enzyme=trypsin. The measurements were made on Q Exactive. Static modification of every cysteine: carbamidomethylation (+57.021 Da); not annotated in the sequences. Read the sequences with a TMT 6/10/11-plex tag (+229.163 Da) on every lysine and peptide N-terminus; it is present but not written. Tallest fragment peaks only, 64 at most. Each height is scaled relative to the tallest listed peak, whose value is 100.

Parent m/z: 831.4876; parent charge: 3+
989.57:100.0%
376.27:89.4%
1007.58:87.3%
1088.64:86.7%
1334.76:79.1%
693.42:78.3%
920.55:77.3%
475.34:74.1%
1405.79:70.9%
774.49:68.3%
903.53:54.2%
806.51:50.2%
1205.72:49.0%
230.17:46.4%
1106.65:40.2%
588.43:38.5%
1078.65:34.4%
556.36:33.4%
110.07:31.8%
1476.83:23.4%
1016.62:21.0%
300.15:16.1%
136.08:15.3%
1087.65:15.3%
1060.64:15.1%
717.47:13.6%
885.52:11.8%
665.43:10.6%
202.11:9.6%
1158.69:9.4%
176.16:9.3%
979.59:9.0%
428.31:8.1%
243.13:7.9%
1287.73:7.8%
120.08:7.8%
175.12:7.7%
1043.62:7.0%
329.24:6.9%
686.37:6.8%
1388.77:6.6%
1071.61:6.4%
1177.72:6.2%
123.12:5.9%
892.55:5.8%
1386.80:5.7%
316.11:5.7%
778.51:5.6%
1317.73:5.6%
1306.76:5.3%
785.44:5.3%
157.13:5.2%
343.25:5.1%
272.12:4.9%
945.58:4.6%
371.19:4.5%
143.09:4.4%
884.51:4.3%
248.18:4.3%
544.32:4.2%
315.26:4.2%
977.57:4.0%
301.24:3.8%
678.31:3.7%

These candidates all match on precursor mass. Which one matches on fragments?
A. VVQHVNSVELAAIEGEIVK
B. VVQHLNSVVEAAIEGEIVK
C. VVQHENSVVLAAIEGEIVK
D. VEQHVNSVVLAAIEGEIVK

B, i.e. VVQHLNSVVEAAIEGEIVK. Number of matched b and y ions: 16 for A, 23 for B, 16 for C and 14 for D.

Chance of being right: 0.99
Peak labels: y1 = 376.27, y2 = 475.34, y3 = 588.43, y4 = 717.47, y5 = 774.49, y6 = 903.53, y7 = 1016.62, y8 = 1087.65, y9 = 1158.69, y10 = 1287.73, y11 = 1386.80, b1 = 329.24, b2 = 428.31, b3 = 556.36, b4 = 693.42, b5 = 806.51, b6 = 920.55, b7 = 1007.58, b8 = 1106.65, b9 = 1205.72, b10 = 1334.76, b11 = 1405.79, b12 = 1476.83, y6-H2O = 885.52, b7-H2O = 989.57, b8-H2O = 1088.64, b10-NH3 = 1317.73, b11-NH3 = 1388.77, a1 = 301.24, a4 = 665.43, a5 = 778.51, a6 = 892.55, a7 = 979.59, a8 = 1078.65, a9 = 1177.72, a10 = 1306.76, internal-IE = 243.13, internal-EAA = 272.12, internal-VEA = 300.15, internal-EGE = 316.11, internal-VEAA = 371.19, H immonium = 110.07, cleaved tag = 230.17